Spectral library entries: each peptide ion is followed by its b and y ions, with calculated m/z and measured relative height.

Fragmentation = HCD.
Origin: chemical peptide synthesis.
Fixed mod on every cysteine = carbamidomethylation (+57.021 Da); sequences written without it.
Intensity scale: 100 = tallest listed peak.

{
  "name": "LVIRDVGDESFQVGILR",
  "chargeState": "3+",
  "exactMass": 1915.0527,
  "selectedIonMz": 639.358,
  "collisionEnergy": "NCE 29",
  "mz_array": [175.1190,213.1598,229.6579,279.1921,288.2030,299.1896,326.2438,343.2214,401.2871,416.7556,434.7480,458.3085,482.3449,499.2693,542.7853,557.3770,597.3719,616.3195,660.3513,680.3488,685.4355,696.4403,729.8830,753.4617,758.3937,795.9153,832.5040,852.4574,868.4887,901.9916,919.5359,997.5313,1048.5786,1084.5634,1220.6270,1231.6317,1359.6903,1515.7802],
  "intensity_array": [10.0,12.9,0.6,1.2,12.7,0.5,0.8,4.2,7.3,4.5,3.0,100.0,1.9,7.0,9.9,74.4,3.0,2.9,0.6,4.9,60.6,10.3,3.1,5.4,1.4,2.5,17.2,19.3,21.4,3.6,11.5,20.5,2.4,32.2,0.7,12.7,5.5,0.8],
  "ion": ["y1+","b2+","y4++","y5++","y2+","b5++","b3+","y6++","y3+","y7++","b8++","y4+","b4+","b9++","b10++","y5+","b5+","b11++","y12++","b12++","y6+","b6+","b13++","b7+","b14++","y14++","y7+","y15++","b8+","y16++","y8+","b9+","y9+","b10+","y11+","b11+","b12+","b14+"]
}

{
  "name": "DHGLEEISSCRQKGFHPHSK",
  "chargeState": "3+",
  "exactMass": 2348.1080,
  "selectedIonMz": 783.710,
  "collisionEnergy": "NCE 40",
  "mz_array": [147.1128,212.1030,234.1448,253.0931,310.1146,371.2037,423.1987,468.2565,469.2538,552.2413,681.2839,809.4053,963.9656,1049.0183],
  "intensity_array": [6.4,1.9,13.1,100.0,47.0,20.2,6.2,33.4,5.0,4.4,3.8,2.0,2.6,3.8],
  "ion": ["y1+","b4++","y2+","b2+","b3+","y3+","b4+","y4+","y8++","b5+","b6+","y7+","y16++","y18++"]
}

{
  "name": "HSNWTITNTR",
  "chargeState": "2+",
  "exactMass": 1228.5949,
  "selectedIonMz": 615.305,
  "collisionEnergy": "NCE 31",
  "mz_array": [175.1190,225.0982,276.1666,339.1411,390.2096,491.2572,525.2205,604.3413,626.2681,705.3890,739.3522,840.3999,891.4683,954.4428,1005.5112,1055.4905,1092.5432],
  "intensity_array": [8.2,68.7,3.2,11.9,3.6,15.9,7.3,19.9,2.8,39.8,2.1,0.7,39.9,1.2,83.1,1.0,100.0],
  "ion": ["y1+","b2+","y2+","b3+","y3+","y4+","b4+","y5+","b5+","y6+","b6+","b7+","y7+","b8+","y8+","b9+","y9+"]
}

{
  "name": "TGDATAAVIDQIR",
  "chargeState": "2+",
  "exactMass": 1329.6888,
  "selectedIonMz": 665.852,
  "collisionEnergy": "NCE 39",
  "mz_array": [159.0764,175.1190,274.1034,288.2030,345.1405,416.2616,446.1881,517.2253,531.2885,588.2624,644.3726,687.3308,743.4410,814.4781,885.5153,986.5629,1057.6000,1172.6270,1229.6484],
  "intensity_array": [33.9,32.8,100.0,7.9,15.6,63.9,2.7,2.3,15.3,1.5,27.5,0.3,28.2,42.7,39.2,24.0,7.3,2.7,1.0],
  "ion": ["b2+","y1+","b3+","y2+","b4+","y3+","b5+","b6+","y4+","b7+","y5+","b8+","y6+","y7+","y8+","y9+","y10+","y11+","y12+"]
}

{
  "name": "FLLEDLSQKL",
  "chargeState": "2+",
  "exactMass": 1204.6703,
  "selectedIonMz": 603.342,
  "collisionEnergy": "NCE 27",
  "mz_array": [132.1019,260.1969,261.1598,374.2438,388.2554,473.2662,475.2875,503.2864,529.8082,537.7951,588.3715,618.3134,703.3985,731.3974,818.4294,832.4411,945.5251,1058.6093,1074.5830],
  "intensity_array": [1.3,7.7,51.9,7.4,2.4,9.9,11.5,3.2,2.8,1.9,6.6,4.4,20.7,3.5,1.6,38.0,100.0,9.4,1.6],
  "ion": ["y1+","y2+","b2+","b3+","y3+","y8++","y4+","b4+","y9++","b9++","y5+","b5+","y6+","b6+","b7+","y7+","y8+","y9+","b9+"]
}